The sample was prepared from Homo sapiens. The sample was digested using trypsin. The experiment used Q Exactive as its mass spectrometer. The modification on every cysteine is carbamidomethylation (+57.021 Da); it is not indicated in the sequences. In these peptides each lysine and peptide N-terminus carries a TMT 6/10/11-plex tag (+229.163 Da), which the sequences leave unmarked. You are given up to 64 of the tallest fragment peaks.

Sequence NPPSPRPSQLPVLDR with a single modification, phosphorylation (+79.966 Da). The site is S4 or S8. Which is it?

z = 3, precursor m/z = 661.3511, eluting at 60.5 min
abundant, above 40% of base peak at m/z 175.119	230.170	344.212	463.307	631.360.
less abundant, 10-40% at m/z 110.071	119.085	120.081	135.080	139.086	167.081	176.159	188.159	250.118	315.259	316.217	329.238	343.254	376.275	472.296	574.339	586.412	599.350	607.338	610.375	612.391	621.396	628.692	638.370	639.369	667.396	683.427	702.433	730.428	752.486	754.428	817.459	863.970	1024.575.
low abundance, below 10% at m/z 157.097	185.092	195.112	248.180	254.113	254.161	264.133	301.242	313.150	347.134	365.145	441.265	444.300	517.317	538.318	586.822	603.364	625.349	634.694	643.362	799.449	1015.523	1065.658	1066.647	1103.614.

The evidence from y11^2 at 639.369 and y9 at 1024.575 fits S4 and not S8. It sits on S4: NPPS[Phospho]PRPSQLPVLDR.

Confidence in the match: 99%
Assigned peaks:
* 175.119 = y1
* 230.170 = tag ion
* 313.150 = internal-PSQ
* 316.217 = a1
* 344.212 = b1
* 441.265 = b2
* 538.318 = b3
* 586.822 = b9-98^2
* 599.350 = y5
* 607.338 = b4-98
* 628.692 = precursor-98^3
* 639.369 = y11^2
* 643.362 = b10-98^2
* 1024.575 = y9